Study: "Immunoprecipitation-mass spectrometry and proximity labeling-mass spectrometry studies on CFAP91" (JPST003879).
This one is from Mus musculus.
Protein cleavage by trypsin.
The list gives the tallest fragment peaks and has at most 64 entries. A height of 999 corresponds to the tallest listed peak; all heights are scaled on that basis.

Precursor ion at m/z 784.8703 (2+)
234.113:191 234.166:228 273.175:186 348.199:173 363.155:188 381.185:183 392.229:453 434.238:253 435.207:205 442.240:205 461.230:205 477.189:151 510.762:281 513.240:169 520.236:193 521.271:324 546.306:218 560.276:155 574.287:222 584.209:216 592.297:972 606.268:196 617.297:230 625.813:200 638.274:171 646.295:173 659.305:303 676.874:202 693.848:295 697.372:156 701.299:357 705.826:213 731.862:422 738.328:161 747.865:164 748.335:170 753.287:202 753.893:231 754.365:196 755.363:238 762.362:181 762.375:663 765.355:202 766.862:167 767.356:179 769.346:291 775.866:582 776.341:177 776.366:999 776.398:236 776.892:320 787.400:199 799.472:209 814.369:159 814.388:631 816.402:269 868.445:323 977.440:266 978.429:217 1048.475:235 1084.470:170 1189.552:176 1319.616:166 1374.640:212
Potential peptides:
#1 (cam)-HGQGTYLYAETGSK: very low
#2 H(cam)GQGTYLYAETGSK: very low
The fragments leave the site open.
Observed mass: 1567.726 Da
Ion assignments for the first candidate: 520.236 [b5-H2O]; 574.287 [y6-H2O]; 592.297 [y6]; 659.305 [b12-H2O^2+]; 701.299 [b6]; 738.328 [y7-NH3]; 755.363 [y7]; 775.866 [parent-H2O^2+]; 776.366 [parent-NH3^2+]; 814.388 [b7]; 868.445 [y8]; 977.440 [b8]; 1048.475 [b9]; 1189.552 [y11]; 1374.640 [y13]